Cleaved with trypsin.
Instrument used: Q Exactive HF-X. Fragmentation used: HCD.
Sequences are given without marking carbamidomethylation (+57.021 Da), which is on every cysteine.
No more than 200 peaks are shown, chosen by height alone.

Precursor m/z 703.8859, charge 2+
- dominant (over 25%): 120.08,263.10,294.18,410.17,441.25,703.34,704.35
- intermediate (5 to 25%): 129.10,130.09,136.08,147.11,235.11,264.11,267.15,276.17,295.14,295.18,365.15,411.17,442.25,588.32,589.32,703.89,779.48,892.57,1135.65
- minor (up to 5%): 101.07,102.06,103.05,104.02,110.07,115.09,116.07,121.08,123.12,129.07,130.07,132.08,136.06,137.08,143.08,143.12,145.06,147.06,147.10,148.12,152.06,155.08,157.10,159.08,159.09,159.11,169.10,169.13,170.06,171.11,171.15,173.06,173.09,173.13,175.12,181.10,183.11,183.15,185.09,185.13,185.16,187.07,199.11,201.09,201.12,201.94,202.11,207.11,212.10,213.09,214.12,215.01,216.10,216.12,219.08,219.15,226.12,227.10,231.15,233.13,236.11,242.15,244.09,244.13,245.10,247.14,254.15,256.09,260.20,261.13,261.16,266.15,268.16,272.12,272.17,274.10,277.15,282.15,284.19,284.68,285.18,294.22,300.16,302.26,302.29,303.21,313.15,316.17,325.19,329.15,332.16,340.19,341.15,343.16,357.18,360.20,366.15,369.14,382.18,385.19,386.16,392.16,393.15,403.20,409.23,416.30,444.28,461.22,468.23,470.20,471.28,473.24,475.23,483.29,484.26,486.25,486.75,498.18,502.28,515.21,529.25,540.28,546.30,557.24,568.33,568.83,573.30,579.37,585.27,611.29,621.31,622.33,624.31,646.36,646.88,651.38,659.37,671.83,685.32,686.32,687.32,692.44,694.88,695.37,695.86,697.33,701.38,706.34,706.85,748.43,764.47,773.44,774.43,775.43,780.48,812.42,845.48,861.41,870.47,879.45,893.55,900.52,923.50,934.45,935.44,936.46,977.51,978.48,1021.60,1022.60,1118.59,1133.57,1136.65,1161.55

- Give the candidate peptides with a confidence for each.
  N[Deamidated]GVNELSIYLRK (confidence 0.98)

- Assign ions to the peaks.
  Imm-E: 102.06
y1-H2O: 129.10
y1-NH3: 130.09
Imm-Y: 136.08
Imm-Y isotope: 137.08
a2: 145.06
y1: 147.11
y1 isotope: 148.12
b2: 173.06
a3: 244.13
b3: 272.12
y2: 303.21
b4-NH3: 369.14
b4: 386.16
y3: 416.30
b5-NH3: 498.18
b5: 515.21
y9²⁺: 568.33
y4: 579.37
b11-NH3²⁺: 622.33
y11²⁺: 646.36
y5: 692.44
precursor-H2O²⁺: 694.88
precursor-NH3²⁺: 695.37
b7-H2O: 697.33
precursor²⁺: 703.89
y6: 779.48
y6 isotope: 780.48
y7: 892.57
y8: 1021.60
y9: 1135.65
y9 isotope: 1136.65

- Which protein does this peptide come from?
  60S ribosomal protein L21 (Esi_0015_0162, D8LFN3), residues 22 to 33.